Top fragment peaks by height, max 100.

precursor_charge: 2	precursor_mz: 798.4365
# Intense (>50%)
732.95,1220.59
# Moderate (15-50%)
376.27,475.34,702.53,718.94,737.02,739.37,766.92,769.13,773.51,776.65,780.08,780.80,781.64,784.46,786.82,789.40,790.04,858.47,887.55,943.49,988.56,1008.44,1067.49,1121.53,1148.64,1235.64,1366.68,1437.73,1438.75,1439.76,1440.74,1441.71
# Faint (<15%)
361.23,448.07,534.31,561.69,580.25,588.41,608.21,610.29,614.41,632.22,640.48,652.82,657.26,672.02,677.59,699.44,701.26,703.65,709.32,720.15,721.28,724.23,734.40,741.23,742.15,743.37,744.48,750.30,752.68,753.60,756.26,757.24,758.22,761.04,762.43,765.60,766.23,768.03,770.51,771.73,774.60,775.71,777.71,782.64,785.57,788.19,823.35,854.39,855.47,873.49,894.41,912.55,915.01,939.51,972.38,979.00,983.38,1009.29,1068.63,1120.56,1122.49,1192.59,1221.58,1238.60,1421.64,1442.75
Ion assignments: y1 +K(tmt) = 376.27; y2 +V = 475.34; y3 +L = 588.41; y4 +N = 702.53; y5 +A = 773.51; y6 +N = 887.55; y7 +T = 988.56; y8 +C(cam) = 1148.64; y9 +S = 1235.64; b1 +(tmt)-M = 361.23; b3 +SC(cam) = 608.21; b4 +T = 709.32; b5 +N = 823.35; b6 +A = 894.41; b7 +N = 1008.44; b8 +L = 1121.53; b9 +V = 1220.59; a3 = 580.25; a9 = 1192.59; precursor-H2O++ = 789.40; y4 13C = 703.65; y5 13C = 774.60; b7 13C = 1009.29; b8 13C = 1122.49; b9 13C = 1221.58
Rank 1: (tmt)-MSC(cam)TNANLVK(tmt) [0.99]
Modified residues: a TMT 6/10/11-plex tag on the N-terminus, carbamidomethylation on C3 and a TMT 6/10/11-plex tag on K10; Precursor mass error: +0.5 ppm; Bonds covered: 9 of 9; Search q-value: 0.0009; Stretches of unproven order: none

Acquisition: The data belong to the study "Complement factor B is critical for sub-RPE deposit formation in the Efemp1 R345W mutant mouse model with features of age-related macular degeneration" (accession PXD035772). The sample under study is from Mus musculus. Digestion: trypsin. Spectra were recorded on Orbitrap Fusion Lumos using CID fragmentation. Expect fragment mass errors of up to 0.5 m/z.